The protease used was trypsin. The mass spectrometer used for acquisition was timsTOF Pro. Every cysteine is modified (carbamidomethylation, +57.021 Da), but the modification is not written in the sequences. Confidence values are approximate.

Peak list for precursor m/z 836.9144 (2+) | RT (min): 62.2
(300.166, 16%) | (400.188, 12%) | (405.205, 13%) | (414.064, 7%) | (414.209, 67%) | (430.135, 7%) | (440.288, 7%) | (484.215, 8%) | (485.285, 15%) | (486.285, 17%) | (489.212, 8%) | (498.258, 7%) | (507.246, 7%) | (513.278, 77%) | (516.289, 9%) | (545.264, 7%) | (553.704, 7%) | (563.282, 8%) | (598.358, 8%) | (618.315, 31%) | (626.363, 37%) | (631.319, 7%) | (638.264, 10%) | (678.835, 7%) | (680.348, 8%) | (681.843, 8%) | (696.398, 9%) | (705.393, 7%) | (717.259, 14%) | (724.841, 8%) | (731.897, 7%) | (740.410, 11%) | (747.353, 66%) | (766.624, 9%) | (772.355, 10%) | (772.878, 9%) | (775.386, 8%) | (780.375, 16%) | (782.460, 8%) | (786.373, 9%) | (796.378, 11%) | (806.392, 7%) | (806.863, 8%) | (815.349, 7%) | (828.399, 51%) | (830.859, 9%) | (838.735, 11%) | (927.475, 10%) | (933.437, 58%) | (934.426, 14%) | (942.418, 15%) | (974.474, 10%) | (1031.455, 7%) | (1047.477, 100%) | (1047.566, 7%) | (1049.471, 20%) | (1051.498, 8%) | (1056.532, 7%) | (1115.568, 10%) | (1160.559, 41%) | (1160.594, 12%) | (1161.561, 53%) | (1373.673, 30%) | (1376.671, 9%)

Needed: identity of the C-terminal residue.
R (arginine).

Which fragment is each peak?
y3 +TER at 405.205, y5 +NV at 618.315, y6 +E at 747.353, y7 +W at 933.437, y8 +N at 1047.477, y9 +I at 1160.559, y11 +NV at 1373.673, y12^2 +W at 780.375, b2 +IW at 300.166, b3 +N at 414.209, b4 +V at 513.278, b5 +I at 626.363, b6 +N at 740.410, y11-17^2 at 678.835, a4 at 485.285, precursor-17^2 at 828.399, y9 iso1 at 1161.561

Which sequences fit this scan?
IWNVINWENVTER
ID confidence: confident, 99%

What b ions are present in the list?
b2, b3, b4, b5 and b6.